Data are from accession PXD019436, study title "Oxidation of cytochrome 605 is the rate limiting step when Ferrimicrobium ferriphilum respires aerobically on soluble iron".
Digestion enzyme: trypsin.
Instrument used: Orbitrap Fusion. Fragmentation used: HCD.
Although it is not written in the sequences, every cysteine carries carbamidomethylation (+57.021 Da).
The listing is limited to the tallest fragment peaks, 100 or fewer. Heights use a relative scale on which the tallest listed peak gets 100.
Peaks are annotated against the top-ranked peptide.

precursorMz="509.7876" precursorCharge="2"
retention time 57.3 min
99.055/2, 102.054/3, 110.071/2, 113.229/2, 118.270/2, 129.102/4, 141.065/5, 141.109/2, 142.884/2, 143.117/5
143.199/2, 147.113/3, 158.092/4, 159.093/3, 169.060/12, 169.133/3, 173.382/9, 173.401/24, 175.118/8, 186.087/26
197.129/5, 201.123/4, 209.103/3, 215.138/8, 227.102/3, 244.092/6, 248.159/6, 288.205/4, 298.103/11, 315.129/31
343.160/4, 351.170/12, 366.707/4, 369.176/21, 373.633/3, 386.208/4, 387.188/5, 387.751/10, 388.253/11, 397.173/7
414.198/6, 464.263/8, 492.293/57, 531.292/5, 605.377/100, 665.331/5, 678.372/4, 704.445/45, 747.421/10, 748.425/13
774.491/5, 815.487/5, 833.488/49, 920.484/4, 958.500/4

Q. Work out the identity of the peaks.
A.
- 175.118: y1
- 288.205: y2
- 492.293: y4
- 605.377: y5
- 704.445: y6
- 833.488: y7
- 186.087: b2
- 315.129: b3
- 414.198: b4
- 169.060: b2-NH3
- 298.103: b3-NH3
- 397.173: b4-NH3
- 158.092: a2
- 244.092: NE internal
- 343.160: NEV internal
- 102.054: immonium E

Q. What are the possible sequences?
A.
1. ANEVLGFLR (prob. 99%)

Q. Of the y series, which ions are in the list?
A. y1, y2, y4, y5, y6 and y7.

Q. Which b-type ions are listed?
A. b2, b3 and b4.

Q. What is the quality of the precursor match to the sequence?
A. Referenced to the computed m/z of 509.7876, the error is -0.1 ppm.

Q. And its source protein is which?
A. Methionine--tRNA ligase (metG, A0A0D8FYT4), residues 187 to 195.